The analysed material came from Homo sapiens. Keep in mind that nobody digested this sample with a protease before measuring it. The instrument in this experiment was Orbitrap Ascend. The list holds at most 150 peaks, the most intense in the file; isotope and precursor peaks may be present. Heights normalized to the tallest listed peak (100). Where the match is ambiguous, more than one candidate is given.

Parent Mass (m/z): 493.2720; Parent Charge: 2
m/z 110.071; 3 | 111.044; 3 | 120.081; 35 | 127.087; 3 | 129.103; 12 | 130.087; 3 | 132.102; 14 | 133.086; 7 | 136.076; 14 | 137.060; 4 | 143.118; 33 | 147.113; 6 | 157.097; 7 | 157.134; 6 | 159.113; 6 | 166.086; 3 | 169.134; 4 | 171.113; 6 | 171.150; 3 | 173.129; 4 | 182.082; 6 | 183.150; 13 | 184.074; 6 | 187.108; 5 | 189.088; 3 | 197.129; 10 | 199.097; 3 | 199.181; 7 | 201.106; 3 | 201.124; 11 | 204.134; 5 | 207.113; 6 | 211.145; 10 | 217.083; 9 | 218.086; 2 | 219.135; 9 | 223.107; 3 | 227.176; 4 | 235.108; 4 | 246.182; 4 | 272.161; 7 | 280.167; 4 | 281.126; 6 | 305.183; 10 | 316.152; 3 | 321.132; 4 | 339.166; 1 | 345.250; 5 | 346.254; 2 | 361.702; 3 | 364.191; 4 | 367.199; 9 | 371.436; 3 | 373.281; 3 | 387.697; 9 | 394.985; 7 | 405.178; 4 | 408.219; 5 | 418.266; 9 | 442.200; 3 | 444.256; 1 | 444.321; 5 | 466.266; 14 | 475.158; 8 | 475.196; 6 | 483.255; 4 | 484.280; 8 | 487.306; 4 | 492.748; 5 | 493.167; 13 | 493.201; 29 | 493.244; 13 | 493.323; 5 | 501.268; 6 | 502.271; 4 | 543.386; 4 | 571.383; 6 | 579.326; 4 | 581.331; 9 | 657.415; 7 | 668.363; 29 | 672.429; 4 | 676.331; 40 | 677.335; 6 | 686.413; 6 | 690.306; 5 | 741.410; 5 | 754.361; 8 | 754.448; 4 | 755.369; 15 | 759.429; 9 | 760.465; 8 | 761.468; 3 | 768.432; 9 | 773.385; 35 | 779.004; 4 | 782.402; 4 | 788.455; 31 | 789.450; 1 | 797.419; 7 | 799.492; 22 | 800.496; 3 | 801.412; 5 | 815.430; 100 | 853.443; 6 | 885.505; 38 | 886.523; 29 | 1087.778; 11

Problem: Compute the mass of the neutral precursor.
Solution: Take the m/z, subtract 1.00728, multiply what remains by 2, and you get 984.529 Da.

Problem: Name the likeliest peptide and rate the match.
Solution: AVFSYLTGK (confident, 99%)

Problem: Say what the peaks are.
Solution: y1 at 147.113, y2 at 204.134, y3 at 305.183, y4 at 418.266, y5 at 581.331, y6 at 668.363, y7 at 815.430, y7^2 at 408.219, b2 at 171.113, y1-18 at 129.103, y1-17 at 130.087, y2-17 at 187.108, y4-17^2 at 201.124, y7-18 at 797.419, a2 at 143.118, internal LTG at 272.161, F immonium at 120.081, Y immonium at 136.076